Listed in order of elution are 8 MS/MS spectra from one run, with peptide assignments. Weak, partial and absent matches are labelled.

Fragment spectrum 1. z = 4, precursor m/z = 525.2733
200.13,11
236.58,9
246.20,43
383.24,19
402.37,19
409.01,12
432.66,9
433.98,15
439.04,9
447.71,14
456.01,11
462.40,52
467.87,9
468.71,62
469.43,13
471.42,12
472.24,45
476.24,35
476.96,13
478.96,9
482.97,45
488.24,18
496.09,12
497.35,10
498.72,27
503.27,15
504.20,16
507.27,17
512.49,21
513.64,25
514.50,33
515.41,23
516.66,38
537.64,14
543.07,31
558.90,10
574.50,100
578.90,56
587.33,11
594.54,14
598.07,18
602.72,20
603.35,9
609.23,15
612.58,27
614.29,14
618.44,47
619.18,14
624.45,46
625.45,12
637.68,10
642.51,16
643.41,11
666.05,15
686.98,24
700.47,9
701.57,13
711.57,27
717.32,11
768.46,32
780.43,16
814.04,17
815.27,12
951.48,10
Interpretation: GLHHSAGPH[Carbamidomethyl]PPGKGPAAPEAR
Probability: 25%
Lower-ranked matches: [Carbamidomethyl]-GLHHSAGPHPPGKGPAAPEAR, 10%; GLH[Carbamidomethyl]HSAGPHPPGKGPAAPEAR, 10%; GLHH[Carbamidomethyl]SAGPHPPGKGPAAPEAR, 10%
Labelled peaks (top candidate):
| m/z | ion |
|---|---|
| 246.20 | y2 |
| 472.24 | y4 |
| 476.24 | b9^2+ |
| 543.07 | b17^3+ |
| 574.50 | y12^2+ |
| 603.35 | b6 |
| 614.29 | y6 |
| 618.44 | b19^3+ |
| 666.05 | b13^2+ |
| 768.46 | y8 |
| 814.04 | b17^2+ |
| 951.48 | b9 |

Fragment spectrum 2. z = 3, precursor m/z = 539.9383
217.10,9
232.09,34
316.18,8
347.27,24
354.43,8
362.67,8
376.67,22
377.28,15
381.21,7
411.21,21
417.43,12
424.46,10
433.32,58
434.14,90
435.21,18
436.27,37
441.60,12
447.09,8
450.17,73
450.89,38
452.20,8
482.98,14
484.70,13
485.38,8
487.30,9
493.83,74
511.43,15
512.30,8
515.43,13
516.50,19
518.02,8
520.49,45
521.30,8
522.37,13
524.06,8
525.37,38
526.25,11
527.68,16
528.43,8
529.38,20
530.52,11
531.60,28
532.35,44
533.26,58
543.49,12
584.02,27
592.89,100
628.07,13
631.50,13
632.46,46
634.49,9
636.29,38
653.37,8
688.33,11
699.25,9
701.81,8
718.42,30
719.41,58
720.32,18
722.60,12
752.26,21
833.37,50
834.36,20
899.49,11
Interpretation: KDHSGQVFSVVSN[Deamidated]GR
Probability: 98%
Calculated monoisotopic mass: 1616.7907 Da; Mass error: +1.5 ppm; Matched intensity: 51%
Labelled peaks:
| m/z | ion |
|---|---|
| 232.09 | y2 |
| 347.27 | y3 |
| 376.67 | b7^2+ |
| 381.21 | b3 |
| 434.14 | y4 |
| 435.21 | y4 13C |
| 450.17 | b8^2+ or b4-18 |
| 493.83 | b9^2+ |
| 525.37 | b5 |
| 526.25 | b5 13C |
| 533.26 | y5 |
| 543.49 | b10^2+ |
| 592.89 | b11^2+ |
| 632.46 | y6 |
| 636.29 | b12^2+ |
| 653.37 | b6 |
| 688.33 | y13^2+ |
| 719.41 | y7 |
| 720.32 | y7 13C |
| 722.60 | b14^2+ |
| 752.26 | b7 |
| 899.49 | b8 |

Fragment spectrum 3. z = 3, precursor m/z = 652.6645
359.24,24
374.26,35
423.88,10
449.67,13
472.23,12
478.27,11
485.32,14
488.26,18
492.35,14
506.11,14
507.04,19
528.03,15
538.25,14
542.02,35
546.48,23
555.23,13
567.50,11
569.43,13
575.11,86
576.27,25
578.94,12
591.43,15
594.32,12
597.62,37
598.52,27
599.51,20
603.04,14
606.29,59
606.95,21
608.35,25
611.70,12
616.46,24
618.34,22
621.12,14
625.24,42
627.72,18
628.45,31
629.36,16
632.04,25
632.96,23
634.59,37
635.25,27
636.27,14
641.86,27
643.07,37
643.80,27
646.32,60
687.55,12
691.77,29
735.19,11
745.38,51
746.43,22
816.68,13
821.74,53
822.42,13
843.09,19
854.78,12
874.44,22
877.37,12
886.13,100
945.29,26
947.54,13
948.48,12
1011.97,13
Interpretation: [Carbamidomethyl]-KENSREPLAEVASESPR
Probability: 50%
Lower-ranked matches: K[Carbamidomethyl]ENSREPLAEVASESPR, 40%
Labelled peaks (top candidate):
| m/z | ion |
|---|---|
| 359.24 | y3 |
| 449.67 | b7^2+ |
| 488.26 | y4 |
| 542.02 | b9^2+ |
| 575.11 | y5 |
| 576.27 | y5 13C |
| 606.29 | b10^2+ |
| 643.07 | y12^2+ |
| 646.32 | y6 |
| 745.38 | y7 |
| 746.43 | y7 13C |
| 821.74 | y15^2+ |
| 843.09 | b15^2+ |
| 874.44 | y8 |
| 886.13 | y16^2+ |

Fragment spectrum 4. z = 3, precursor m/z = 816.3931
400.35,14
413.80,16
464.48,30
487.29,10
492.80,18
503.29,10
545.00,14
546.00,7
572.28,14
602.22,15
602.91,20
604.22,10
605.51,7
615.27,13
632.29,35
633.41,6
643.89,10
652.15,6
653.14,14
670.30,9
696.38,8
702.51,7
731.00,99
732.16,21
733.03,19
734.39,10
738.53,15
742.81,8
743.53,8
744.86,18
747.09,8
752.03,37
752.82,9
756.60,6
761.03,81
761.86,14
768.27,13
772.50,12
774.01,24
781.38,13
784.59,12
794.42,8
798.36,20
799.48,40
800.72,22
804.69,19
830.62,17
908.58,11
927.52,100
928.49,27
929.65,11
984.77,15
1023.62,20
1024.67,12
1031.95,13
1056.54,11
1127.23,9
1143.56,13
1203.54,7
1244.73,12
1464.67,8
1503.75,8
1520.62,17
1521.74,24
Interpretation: [Carbamidomethyl]-NRDFVHFDDTSEPPTETVRK
Probability: 45%
Lower-ranked matches: NRDFVH[Carbamidomethyl]FDDTSEPPTETVRK, 20%; NRD[Carbamidomethyl]FVHFDDTSEPPTETVRK, 5%
Labelled peaks (top candidate):
| m/z | ion |
|---|---|
| 413.80 | b6^2+ |
| 464.48 | y8^2+ or b11^3+ |
| 487.29 | b7^2+ |
| 503.29 | y4 |
| 545.00 | b8^2+ |
| 572.28 | y10^2+ or b4-18 |
| 602.22 | b9^2+ |
| 615.27 | y5-17 |
| 632.29 | y5 |
| 633.41 | y5 13C |
| 643.89 | b10-18^2+ |
| 653.14 | b10^2+ |
| 696.38 | b11^2+ |
| 752.03 | b12-18^2+ |
| 761.03 | b12^2+ |
| 798.36 | a6 |
| 830.62 | y7 |
| 908.58 | b15^2+ |
| 927.52 | y8 |
| 928.49 | y8 13C |
| 1023.62 | b17^2+ |
| 1056.54 | y9 |
| 1143.56 | y10 |
| 1203.54 | b9 |
| 1244.73 | y11 |
| 1503.75 | b12-17 |
| 1520.62 | b12 |

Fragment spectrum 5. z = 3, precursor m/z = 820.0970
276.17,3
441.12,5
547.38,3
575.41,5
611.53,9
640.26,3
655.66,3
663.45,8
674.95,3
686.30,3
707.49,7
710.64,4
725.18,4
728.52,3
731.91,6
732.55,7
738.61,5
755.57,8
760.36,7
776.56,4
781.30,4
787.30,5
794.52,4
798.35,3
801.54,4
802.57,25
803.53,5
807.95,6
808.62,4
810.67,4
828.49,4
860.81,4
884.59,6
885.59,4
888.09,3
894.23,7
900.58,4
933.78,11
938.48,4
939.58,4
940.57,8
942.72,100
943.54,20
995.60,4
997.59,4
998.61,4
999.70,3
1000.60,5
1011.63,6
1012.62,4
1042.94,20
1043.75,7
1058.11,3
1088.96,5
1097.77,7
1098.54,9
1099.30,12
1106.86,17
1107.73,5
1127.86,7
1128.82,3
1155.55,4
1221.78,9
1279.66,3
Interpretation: VFQSLPH[Carbamidomethyl]ENKPLALSSYQTNK
Probability: 45%
Lower-ranked matches: VFQSLPHE[Carbamidomethyl]NKPLALSSYQTNK, 15%; VFQSLPHENK[Carbamidomethyl]PLALSSYQTNK, 10%
Labelled peaks (top candidate):
| m/z | ion |
|---|---|
| 575.41 | b5 |
| 611.53 | y11^2+ |
| 894.23 | y15^2+ |
| 933.78 | y16-18^2+ |
| 940.57 | y8 |
| 942.72 | y16^2+ |
| 995.60 | b8 |
| 1011.63 | y9 |
| 1012.62 | y9 13C |
| 1042.94 | y18^2+ |
| 1106.86 | y19^2+ |
| 1221.78 | y11 |

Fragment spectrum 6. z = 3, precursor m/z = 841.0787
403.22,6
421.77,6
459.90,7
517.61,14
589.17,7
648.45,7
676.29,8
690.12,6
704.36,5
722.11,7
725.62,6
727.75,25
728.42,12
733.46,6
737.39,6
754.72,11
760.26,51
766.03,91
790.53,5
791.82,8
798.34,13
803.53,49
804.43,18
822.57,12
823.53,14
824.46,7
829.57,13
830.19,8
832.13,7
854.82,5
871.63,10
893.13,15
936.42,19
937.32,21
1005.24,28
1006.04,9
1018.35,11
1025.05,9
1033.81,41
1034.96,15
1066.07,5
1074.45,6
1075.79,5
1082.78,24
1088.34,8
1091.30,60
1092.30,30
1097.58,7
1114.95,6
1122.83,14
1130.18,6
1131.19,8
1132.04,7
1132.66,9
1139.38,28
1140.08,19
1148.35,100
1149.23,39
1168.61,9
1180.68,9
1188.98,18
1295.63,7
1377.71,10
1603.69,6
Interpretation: IINN[Deamidated]GHSFNVEFDDSQDKTVLK
Probability: 90%
Calculated monoisotopic mass: 2520.2132 Da; Mass error: +0.4 ppm; Matched intensity: 47%; Source protein: Carbonic anhydrase (CA2, A0A8C0MM32)
Labelled peaks:
| m/z | ion |
|---|---|
| 459.90 | y8^2+ |
| 517.61 | y9^2+ |
| 648.45 | y11^2+ |
| 727.75 | y19^3+ |
| 737.39 | b7 |
| 754.72 | b20^3+ |
| 766.03 | y20^3+ |
| 803.53 | y21^3+ |
| 893.13 | y15^2+ |
| 936.42 | y16^2+ |
| 1005.24 | y17^2+ |
| 1033.81 | y18^2+ |
| 1091.30 | y19^2+ |
| 1097.58 | b10 |
| 1148.35 | y20^2+ or y10 |
| 1295.63 | y11 |
| 1603.69 | b14 |

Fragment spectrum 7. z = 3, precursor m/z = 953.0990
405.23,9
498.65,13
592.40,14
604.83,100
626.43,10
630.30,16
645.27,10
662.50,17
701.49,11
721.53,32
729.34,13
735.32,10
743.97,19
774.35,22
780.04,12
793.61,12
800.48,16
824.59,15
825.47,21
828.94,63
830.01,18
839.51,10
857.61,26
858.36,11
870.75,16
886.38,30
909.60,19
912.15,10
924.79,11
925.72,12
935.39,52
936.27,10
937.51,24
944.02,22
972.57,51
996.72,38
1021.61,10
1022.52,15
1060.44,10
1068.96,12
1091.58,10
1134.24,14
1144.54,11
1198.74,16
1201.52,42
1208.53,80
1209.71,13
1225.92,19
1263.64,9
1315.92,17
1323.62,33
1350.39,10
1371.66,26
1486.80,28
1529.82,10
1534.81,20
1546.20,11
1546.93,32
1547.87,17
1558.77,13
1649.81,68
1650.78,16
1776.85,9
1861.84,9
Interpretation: ARPEGAFQNN[Deamidated]DGLYDPDC[Carbamidomethyl]DEKGLFK
Probability: 60%
Lower-ranked matches: ARPEGAFQN[Deamidated]NDGLYDPDC[Carbamidomethyl]DEKGLFK, 35%; ARPEGAFQ[Deamidated]NNDGLYDPDC[Carbamidomethyl]DEKGLFK, 5%
Labelled peaks (top candidate):
| m/z | ion |
|---|---|
| 592.40 | y5 |
| 604.83 | y10^2+ |
| 662.50 | y11^2+ |
| 701.49 | a7 |
| 721.53 | y6 |
| 729.34 | b7 |
| 743.97 | y12^2+ |
| 800.48 | y13^2+ |
| 825.47 | b15^2+ |
| 828.94 | y14^2+ |
| 857.61 | b8 |
| 886.38 | y15^2+ |
| 944.02 | y16^2+ |
| 996.72 | y8 |
| 1068.96 | b19^2+ |
| 1201.52 | b11 |
| 1208.53 | y10 |
| 1209.71 | y10 13C |
| 1225.92 | b22^2+ |
| 1315.92 | y23^2+ |
| 1323.62 | y11 |
| 1371.66 | b13 |
| 1486.80 | y12 |
| 1534.81 | b14 |
| 1649.81 | b15 |
| 1650.78 | b15 13C |
| 1861.84 | b17 |

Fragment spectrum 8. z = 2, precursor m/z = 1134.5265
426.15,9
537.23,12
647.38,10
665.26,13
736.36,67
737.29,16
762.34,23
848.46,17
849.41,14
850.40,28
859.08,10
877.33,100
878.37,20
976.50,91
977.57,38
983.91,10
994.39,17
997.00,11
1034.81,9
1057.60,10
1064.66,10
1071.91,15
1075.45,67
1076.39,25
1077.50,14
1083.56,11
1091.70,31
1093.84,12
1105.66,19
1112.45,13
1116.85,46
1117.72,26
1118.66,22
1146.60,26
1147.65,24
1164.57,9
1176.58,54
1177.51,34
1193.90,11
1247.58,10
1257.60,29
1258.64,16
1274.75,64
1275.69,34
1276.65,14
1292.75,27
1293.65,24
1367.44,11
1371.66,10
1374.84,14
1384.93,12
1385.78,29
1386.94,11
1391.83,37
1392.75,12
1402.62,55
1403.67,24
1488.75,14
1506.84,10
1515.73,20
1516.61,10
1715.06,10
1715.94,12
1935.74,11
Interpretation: QFYDQALQQAVVDDEANN[Deamidated]AK
Probability: 50%
Lower-ranked matches: QFYDQALQQAVVDDEAN[Deamidated]NAK, 45%
Labelled peaks (top candidate):
| m/z | ion |
|---|---|
| 537.23 | b4-17 |
| 647.38 | y6 |
| 665.26 | b5-17 |
| 736.36 | b6-17 |
| 737.29 | b6-17 13C |
| 762.34 | y7 |
| 848.46 | b7-18 |
| 877.33 | y8 |
| 878.37 | y8 13C |
| 976.50 | y9 |
| 977.57 | y9 13C |
| 994.39 | b8 |
| 997.00 | y18^2+ |
| 1057.60 | y10-18 |
| 1075.45 | y10 |
| 1076.39 | y10 13C |
| 1105.66 | b9-17 |
| 1146.60 | y11 |
| 1176.58 | b10-17 |
| 1177.51 | b10-17 13C |
| 1257.60 | y12-17 |
| 1258.64 | y12-17 13C |
| 1274.75 | y12 |
| 1275.69 | y12 13C |
| 1292.75 | b11 |
| 1293.65 | b11 13C |
| 1374.84 | b12-17 |
| 1385.78 | y13-17 |
| 1386.94 | y13-17 13C |
| 1391.83 | b12 |
| 1392.75 | b12 13C |
| 1402.62 | y13 |
| 1403.67 | y13 13C |
| 1488.75 | b13-18 |
| 1506.84 | b13 |
| 1515.73 | y14 |
| 1516.61 | y14 13C |
| 1715.06 | y16 |
| 1715.94 | y16 13C |
| 1935.74 | b17 |

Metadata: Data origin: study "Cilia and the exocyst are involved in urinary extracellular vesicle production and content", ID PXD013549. The analysed material came from Canis lupus familiaris. The study asks how the exocyst subunit Exoc5, needed for ciliogenesis, affects the number and protein content of extracellular vesicles released by kidney tubule (MDCK) cells. Vesicles from control, Exoc5 knockdown and EXOC5 overexpressing MDCK cells, each in triplicate, were analysed by shotgun proteomics. EVs from conditioned medium isolated by differential ultracentrifugation (143,000 x g); reduced, alkylated, trypsin-digested with deoxycholate, Strata-X cleanup; nano-LC C18 5–50% acetonitrile gradient on Orbitrap Elite. Conditions of this sample: strain: MDCK; material: extracellular vesicles from conditioned medium; medium: MEM with 5% exosome-depleted FBS; extract: ultracentrifugation pellet, tryptic digest. Proteins were proteolysed with trypsin. MS/MS acquired on LTQ Orbitrap Elite. MS2 resolution: low (0.5 m/z tolerance).